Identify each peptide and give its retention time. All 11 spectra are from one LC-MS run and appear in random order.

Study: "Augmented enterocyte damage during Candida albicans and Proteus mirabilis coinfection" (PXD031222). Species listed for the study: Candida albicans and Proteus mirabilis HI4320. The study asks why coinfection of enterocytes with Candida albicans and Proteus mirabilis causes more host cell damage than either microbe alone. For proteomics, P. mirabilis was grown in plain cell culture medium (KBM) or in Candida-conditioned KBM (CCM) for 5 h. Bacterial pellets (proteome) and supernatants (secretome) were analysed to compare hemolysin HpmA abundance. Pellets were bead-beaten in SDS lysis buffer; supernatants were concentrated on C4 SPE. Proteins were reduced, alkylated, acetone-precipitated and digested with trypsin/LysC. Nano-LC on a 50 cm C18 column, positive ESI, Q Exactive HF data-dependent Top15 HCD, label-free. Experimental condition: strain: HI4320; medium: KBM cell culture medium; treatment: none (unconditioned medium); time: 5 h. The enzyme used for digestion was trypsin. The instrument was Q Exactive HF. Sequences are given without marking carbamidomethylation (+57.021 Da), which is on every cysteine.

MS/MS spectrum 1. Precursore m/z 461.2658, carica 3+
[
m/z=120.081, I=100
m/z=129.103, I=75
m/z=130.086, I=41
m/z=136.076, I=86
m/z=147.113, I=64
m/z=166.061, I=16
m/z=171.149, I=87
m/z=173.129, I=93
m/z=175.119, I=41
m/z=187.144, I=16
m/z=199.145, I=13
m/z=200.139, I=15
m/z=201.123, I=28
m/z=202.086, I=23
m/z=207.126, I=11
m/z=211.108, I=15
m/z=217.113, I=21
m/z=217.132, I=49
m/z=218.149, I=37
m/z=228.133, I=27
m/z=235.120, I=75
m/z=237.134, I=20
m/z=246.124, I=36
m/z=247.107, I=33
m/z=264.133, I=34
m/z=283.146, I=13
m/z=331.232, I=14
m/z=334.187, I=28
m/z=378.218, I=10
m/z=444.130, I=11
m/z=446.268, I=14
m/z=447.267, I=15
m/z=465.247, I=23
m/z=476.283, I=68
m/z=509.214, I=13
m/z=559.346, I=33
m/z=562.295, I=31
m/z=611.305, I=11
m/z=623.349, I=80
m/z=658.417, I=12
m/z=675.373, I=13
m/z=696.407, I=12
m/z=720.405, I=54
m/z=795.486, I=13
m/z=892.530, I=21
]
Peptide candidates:
#1 VVQYPHVIDIAK: 99%
Annotation:
129.103  y1-H2O+
130.086  y1-NH3+
136.076  immonium Y
147.113  y1+
171.149  a2+
199.145  b2+
200.139  y2-H2O+
201.123  y2-NH3+
218.149  y2+
331.232  y3+
334.187  int(PHV)
446.268  y4+
465.247  int(HVID)
559.346  y5+
658.417  y6+
795.486  y7+
892.530  y8+
tR = 64.9 min

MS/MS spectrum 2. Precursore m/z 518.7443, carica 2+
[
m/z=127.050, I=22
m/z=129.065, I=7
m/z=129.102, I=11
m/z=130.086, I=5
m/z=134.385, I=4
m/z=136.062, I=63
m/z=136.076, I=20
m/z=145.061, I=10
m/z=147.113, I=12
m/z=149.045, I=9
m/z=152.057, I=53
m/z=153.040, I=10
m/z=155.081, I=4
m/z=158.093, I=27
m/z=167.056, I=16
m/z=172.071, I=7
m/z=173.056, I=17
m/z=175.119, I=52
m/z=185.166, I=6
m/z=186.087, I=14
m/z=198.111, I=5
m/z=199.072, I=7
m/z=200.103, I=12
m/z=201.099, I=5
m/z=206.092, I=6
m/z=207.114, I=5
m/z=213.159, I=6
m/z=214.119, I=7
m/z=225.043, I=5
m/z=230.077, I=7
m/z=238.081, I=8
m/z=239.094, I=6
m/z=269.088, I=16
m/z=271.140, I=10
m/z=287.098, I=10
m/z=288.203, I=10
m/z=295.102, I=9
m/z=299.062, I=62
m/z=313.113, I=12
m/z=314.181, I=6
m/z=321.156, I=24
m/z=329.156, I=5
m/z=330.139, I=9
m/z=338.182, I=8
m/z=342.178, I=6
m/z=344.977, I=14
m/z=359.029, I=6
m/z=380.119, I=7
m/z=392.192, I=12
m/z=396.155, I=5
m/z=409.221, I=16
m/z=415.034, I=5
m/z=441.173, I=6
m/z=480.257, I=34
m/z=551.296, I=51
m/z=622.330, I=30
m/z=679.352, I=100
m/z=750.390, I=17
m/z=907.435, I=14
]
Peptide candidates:
#1 GDNAGAAAAYR: 99%
Annotation:
129.065  int(AG)
136.076  immonium Y
145.061  a2+
158.093  y1-NH3+
173.056  b2+
175.119  y1+
186.087  int(NA)
200.103  int(AGA)
214.119  int(AAA)
230.077  int(DN)
269.088  b3-H2O+
271.140  int(AGAA)
287.098  b3+
321.156  y2-NH3+
338.182  y2+
392.192  y3-NH3+
409.221  y3+
480.257  y4+
551.296  y5+
622.330  y6+
679.352  y7+
750.390  y8+
tR = 19.6 min

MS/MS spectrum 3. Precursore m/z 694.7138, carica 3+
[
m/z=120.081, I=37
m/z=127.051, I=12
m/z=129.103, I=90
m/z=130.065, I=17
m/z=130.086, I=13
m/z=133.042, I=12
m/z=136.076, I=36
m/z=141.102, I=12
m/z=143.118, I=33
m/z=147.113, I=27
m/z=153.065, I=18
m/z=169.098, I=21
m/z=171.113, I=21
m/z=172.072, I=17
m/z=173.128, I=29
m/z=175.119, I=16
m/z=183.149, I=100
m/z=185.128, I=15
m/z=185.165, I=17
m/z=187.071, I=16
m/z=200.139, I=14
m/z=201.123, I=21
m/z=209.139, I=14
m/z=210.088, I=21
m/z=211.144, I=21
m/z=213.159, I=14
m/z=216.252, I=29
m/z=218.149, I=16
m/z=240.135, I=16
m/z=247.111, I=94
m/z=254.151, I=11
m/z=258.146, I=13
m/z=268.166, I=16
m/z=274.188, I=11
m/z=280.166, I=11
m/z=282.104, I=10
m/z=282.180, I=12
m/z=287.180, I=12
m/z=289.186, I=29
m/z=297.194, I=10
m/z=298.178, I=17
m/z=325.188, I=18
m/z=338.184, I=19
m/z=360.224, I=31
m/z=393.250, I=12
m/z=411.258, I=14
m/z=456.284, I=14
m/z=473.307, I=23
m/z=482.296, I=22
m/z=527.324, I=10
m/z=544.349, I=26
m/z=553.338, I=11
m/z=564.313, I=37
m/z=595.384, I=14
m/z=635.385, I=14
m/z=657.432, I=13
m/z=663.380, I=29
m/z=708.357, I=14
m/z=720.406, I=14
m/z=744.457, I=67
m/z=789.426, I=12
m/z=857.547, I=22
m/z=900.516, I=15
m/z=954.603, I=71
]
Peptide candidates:
#1 EGVKPAVGCTEPISLALAAAK: 99%
Annotation:
129.103  y1-H2O+
130.086  y1-NH3+
133.042  immonium C(cam)
147.113  y1+
187.071  b2+
200.139  y2-H2O+
201.123  y2-NH3+
218.149  y2+
258.146  a3+
268.166  int(PAV)
280.166  int(PIS-H2O)
289.186  y3+
297.194  int(KPA)
298.178  int(PIS)
325.188  int(PAVG)
360.224  y4+
411.258  int(PISL)
456.284  y5-NH3+
473.307  y5+
482.296  int(PISLA)
527.324  y6-NH3+
544.349  y6+
564.313  b6-H2O+
595.384  int(PISLAL)
657.432  y7+
663.380  b7-H2O+
720.406  b8-H2O+
744.457  y8+
857.547  y9+
954.603  y10+
tR = 109.8 min

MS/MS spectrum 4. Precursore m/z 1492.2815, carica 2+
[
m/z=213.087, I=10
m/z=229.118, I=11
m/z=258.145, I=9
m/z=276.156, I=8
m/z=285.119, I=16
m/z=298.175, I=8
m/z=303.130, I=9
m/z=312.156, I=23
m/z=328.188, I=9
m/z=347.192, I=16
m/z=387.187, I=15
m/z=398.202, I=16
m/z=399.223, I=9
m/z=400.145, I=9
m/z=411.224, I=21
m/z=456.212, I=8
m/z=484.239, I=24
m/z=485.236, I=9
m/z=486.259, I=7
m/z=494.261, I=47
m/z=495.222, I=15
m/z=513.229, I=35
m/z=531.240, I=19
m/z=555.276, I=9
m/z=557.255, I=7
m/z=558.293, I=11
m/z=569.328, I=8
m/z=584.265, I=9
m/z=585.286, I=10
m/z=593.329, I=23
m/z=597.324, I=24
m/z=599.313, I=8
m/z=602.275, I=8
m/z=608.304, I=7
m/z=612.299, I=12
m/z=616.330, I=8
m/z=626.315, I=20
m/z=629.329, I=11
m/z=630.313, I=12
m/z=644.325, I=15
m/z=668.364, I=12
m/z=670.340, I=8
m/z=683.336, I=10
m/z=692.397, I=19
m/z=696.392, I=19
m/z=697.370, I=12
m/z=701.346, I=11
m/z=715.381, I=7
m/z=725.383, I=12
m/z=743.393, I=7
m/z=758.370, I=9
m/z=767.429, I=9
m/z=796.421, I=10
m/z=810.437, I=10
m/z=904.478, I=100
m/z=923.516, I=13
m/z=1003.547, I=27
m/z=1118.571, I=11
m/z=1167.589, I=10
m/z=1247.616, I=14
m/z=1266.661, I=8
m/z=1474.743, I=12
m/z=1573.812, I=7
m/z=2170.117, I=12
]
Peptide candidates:
#1 GSGTIDIVAPLSGEIVNIEDVPDVVFAEK: 99%
Annotation:
213.087  int(PD)
229.118  int(ID)
258.145  y2-H2O+
276.156  y2+
285.119  b4-H2O+
298.175  int(PLS)
303.130  b4+
312.156  int(DVP)
328.188  int(DIV)
347.192  y3+
387.187  int(GTID)
398.202  b5-H2O+
399.223  int(DIVA)
411.224  int(VPDV)
484.239  int(PLSGE)
494.261  y4+
513.229  b6-H2O+
531.240  b6+
558.293  int(PDVVF)
593.329  y5+
597.324  int(PLSGEI)
616.330  a7+
626.315  b7-H2O+
629.329  int(PDVVFA)
644.325  b7+
692.397  y6+
725.383  b8-H2O+
743.393  b8+
796.421  b9-H2O+
904.478  y8+
1003.547  y9+
1118.571  y10+
1247.616  y11+
1474.743  y13+
1573.812  y14+
2170.117  y20+
tR = 174.7 min

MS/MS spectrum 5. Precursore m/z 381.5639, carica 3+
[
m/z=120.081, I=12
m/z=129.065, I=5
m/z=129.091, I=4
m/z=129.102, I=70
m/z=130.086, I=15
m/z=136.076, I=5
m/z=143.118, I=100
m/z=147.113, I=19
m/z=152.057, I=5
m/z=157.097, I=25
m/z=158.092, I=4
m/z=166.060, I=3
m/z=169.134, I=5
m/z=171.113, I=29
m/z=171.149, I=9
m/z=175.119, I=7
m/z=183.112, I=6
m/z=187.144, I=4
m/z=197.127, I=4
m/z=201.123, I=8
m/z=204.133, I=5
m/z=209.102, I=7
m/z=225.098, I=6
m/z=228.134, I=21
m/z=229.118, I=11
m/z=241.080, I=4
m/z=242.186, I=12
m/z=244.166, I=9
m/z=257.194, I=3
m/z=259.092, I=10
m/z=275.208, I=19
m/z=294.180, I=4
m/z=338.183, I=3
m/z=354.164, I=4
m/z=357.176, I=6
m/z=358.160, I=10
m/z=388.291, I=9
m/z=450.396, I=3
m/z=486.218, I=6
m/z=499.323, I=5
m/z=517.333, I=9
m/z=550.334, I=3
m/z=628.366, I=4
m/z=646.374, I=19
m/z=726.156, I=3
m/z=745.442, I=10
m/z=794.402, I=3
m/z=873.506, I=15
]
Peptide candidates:
#1 AVVGAVEELKK: 99%
Annotation:
129.065  int(GA)
129.102  y1-H2O+
130.086  y1-NH3+
143.118  a2+
147.113  y1+
157.097  int(VG)
171.113  b2+
201.123  int(VE-CO)
228.134  int(VGA)
229.118  int(VE)
241.080  int(EE-H2O)
242.186  a3+
259.092  int(EE)
275.208  y2+
357.176  int(GAVE)
358.160  int(VEE)
388.291  y3+
499.323  y4-H2O+
517.333  y4+
628.366  y5-H2O+
646.374  y5+
745.442  y6+
873.506  y8+
tR = 33.2 min

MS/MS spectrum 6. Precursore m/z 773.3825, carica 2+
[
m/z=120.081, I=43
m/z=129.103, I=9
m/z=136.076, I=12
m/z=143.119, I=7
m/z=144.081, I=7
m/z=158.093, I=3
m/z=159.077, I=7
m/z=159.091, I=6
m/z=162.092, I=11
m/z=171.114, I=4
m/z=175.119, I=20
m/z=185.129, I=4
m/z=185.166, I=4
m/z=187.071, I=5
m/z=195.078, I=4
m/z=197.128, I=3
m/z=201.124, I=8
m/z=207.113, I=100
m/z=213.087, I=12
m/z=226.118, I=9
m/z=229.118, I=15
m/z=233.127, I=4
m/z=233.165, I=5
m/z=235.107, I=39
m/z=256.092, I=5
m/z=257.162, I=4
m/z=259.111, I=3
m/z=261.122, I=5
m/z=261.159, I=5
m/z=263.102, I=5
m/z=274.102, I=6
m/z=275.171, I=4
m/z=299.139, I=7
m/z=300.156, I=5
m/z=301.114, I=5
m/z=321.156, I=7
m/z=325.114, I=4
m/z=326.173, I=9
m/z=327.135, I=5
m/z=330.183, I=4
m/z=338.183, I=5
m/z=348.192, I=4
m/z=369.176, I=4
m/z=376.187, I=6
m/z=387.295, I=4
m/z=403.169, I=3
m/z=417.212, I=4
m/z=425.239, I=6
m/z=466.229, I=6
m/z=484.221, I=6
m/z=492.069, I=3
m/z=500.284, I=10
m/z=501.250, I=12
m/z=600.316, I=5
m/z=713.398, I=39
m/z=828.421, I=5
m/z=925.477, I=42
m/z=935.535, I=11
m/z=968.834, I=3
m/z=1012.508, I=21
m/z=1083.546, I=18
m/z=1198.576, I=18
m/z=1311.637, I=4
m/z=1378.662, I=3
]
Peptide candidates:
#1 SFLDASPDLVYYR: 99%
Annotation:
120.081  immonium F
136.076  immonium Y
158.093  y1-NH3+
159.077  int(AS)
175.119  y1+
187.071  int(DA)
201.124  int(LD-CO)
207.113  a2+
213.087  int(PD)
229.118  int(LD)
233.165  int(FL-CO)
235.107  b2+
256.092  int(DAS-H2O)
261.159  int(FL)
274.102  int(DAS)
299.139  int(YY-CO)
300.156  int(LDA)
321.156  y2-NH3+
326.173  int(PDL)
327.135  int(YY)
330.183  b3-H2O+
338.183  y2+
348.192  b3+
376.187  int(FLD)
425.239  int(PDLV)
484.221  y3-NH3+
501.250  y3+
600.316  y4+
713.398  y5+
828.421  y6+
925.477  y7+
1012.508  y8+
1083.546  y9+
1198.576  y10+
tR = 138.4 min

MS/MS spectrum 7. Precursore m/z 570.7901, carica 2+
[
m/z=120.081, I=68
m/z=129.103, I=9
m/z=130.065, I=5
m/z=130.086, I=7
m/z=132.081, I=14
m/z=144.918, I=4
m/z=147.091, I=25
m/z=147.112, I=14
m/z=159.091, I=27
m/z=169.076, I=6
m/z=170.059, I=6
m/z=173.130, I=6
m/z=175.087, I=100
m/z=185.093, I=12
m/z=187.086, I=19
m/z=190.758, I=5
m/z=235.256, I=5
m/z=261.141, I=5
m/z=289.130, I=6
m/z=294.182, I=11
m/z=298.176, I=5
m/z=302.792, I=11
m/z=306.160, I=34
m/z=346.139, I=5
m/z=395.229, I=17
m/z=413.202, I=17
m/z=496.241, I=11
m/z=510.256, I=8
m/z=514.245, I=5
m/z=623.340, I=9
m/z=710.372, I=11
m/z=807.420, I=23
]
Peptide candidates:
#1 FWPSLDTFK: 99%
Annotation:
120.081  immonium F
129.103  y1-H2O+
130.086  y1-NH3+
147.112  y1+
159.091  immonium W
185.093  int(PS)
294.182  y2+
298.176  int(PSL)
306.160  a2+
395.229  y3+
413.202  int(PSLD)
510.256  y4+
623.340  y5+
710.372  y6+
807.420  y7+
tR = 135.6 min

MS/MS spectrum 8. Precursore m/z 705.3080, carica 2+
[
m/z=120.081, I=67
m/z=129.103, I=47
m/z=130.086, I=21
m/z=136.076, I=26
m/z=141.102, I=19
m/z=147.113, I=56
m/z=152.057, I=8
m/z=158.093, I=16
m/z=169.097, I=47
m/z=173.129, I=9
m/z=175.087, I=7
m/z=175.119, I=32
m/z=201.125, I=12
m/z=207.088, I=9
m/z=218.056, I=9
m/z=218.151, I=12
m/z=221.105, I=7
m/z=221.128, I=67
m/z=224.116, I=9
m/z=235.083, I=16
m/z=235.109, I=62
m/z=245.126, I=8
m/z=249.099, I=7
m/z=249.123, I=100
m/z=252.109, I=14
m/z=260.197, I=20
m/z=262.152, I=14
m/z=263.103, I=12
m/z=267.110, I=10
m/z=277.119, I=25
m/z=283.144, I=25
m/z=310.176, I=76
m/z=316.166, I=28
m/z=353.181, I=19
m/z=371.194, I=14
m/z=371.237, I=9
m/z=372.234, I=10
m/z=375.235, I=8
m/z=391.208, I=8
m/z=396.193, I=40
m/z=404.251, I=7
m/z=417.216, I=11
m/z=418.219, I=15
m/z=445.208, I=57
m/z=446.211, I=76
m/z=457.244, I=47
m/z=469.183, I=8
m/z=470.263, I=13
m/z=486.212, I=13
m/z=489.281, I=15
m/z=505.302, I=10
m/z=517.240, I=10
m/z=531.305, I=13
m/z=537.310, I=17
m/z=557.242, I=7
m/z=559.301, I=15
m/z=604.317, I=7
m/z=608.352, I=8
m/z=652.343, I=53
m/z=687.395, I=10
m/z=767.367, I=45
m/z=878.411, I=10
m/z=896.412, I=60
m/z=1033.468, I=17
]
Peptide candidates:
#1 DFNHEDYNLSR: 99%
Annotation:
120.081  immonium F
136.076  immonium Y
158.093  y1-NH3+
175.119  y1+
235.109  a2+
245.126  y2-NH3+
262.152  y2+
263.103  b2+
375.235  y3+
489.281  y4+
517.240  y8++
652.343  y5+
767.367  y6+
896.412  y7+
1033.468  y8+
tR = 38.3 min

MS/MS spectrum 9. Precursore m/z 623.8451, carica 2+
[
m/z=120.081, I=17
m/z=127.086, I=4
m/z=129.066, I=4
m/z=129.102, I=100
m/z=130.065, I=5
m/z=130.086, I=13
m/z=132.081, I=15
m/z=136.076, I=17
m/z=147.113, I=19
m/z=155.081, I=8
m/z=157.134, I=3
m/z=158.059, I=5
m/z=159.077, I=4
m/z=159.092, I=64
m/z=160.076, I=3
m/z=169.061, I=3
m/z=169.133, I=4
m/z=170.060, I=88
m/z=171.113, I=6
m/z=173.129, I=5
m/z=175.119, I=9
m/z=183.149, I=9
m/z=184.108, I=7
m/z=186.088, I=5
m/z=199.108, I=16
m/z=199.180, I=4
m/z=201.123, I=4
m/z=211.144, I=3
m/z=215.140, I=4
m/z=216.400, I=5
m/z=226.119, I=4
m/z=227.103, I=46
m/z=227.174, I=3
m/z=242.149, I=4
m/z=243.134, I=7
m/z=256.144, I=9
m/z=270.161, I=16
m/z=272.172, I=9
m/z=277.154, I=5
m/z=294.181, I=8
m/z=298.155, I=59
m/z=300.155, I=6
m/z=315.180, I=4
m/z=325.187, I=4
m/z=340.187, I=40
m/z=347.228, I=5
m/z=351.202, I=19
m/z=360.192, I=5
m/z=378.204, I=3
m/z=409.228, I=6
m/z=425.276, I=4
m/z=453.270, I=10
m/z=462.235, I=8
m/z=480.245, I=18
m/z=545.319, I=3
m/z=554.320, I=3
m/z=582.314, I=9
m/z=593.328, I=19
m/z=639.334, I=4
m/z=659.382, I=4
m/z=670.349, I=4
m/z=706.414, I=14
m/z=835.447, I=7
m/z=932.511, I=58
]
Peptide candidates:
#1 WKPEILEGFK: 99%
Annotation:
120.081  immonium F
129.102  y1-H2O+
130.086  y1-NH3+
147.113  y1+
159.092  immonium W
277.154  y2-NH3+
294.181  y2+
298.155  b2-NH3+
300.155  int(LEG)
315.180  b2+
340.187  int(PEI)
351.202  y3+
409.228  y7-H2O++
453.270  int(PEIL)
462.235  y4-H2O+
480.245  y4+
582.314  int(PEILE)
593.328  y5+
639.334  int(PEILEG)
706.414  y6+
835.447  y7+
932.511  y8+
tR = 87.1 min

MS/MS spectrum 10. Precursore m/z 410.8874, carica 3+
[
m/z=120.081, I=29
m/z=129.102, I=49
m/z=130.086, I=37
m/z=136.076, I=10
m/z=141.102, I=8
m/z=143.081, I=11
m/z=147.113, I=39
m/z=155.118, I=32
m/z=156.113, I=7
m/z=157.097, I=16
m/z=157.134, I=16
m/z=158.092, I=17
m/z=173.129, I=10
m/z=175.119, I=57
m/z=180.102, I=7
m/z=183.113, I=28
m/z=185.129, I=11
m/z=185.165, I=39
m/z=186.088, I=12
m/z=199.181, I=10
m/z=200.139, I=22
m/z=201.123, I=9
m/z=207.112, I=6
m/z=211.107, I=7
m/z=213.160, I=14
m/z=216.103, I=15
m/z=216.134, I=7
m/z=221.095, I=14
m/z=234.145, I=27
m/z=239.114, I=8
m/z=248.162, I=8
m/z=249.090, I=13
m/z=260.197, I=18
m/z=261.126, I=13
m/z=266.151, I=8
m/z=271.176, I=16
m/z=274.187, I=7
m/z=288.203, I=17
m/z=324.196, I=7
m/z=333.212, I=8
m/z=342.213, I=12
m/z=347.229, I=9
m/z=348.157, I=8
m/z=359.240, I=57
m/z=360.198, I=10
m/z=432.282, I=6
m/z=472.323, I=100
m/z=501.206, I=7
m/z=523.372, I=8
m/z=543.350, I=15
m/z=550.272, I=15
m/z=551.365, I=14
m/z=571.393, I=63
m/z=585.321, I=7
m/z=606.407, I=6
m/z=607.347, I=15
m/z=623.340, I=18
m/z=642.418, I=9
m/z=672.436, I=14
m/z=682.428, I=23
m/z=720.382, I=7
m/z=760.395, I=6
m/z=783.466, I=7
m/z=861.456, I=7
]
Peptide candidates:
#1 AANITHSFEIK: 99%
Annotation:
120.081  immonium F
129.102  y1-H2O+
130.086  y1-NH3+
143.081  b2+
147.113  y1+
239.114  b3-H2O+
260.197  y2+
623.340  y5+
760.395  y6+
Probably mixed in: M[+15.9949]TVIALR (2+), giving y1+ 175.119, b2+ 249.090, y2+ 288.203, b3+ 348.157, y3+ 359.240, y4+ 472.323, y5+ 571.393, y6+ 672.436
tR = 41.7 min

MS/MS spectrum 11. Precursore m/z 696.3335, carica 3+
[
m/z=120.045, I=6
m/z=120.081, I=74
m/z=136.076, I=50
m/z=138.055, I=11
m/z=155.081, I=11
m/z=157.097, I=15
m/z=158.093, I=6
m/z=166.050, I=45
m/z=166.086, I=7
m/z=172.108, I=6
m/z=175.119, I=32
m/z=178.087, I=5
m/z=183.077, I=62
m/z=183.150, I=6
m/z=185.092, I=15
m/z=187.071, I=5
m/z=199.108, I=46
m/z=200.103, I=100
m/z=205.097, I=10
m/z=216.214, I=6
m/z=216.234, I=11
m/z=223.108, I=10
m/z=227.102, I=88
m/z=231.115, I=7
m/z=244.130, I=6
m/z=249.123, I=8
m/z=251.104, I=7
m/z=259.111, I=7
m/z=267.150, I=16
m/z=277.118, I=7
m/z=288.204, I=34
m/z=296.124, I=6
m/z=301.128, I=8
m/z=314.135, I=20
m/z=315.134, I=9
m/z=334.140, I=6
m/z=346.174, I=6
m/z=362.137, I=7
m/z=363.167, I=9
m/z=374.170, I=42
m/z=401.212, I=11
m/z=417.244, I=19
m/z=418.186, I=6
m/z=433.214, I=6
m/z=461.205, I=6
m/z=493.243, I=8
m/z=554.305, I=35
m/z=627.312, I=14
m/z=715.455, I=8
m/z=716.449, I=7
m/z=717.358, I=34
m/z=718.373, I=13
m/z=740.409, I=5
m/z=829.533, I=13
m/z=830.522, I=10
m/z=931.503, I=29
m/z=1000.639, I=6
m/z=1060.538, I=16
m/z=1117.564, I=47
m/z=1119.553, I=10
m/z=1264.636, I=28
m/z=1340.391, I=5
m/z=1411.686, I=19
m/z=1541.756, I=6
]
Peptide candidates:
#1 AQYSPEFFGETLYHELR: 99%
Annotation:
120.081  immonium F
136.076  immonium Y
157.097  int(SP-CO)
158.093  y1-NH3+
172.108  a2+
175.119  y1+
183.077  b2-NH3+
185.092  int(SP)
187.071  int(GE)
199.108  int(PE-CO)
200.103  b2+
205.097  int(FG)
223.108  int(YS-CO)
227.102  int(PE)
249.123  int(EF-CO)
251.104  int(YS)
277.118  int(EF)
288.204  y2+
296.124  int(SPE-H2O)
301.128  int(YH)
314.135  int(SPE)
334.140  int(FGE)
363.167  b3+
374.170  int(PEF)
417.244  y3+
461.205  int(SPEF)
554.305  y4+
717.358  y5+
931.503  y7+
1060.538  y8+
1117.564  y9+
1264.636  y10+
1411.686  y11+
tR = 145.0 min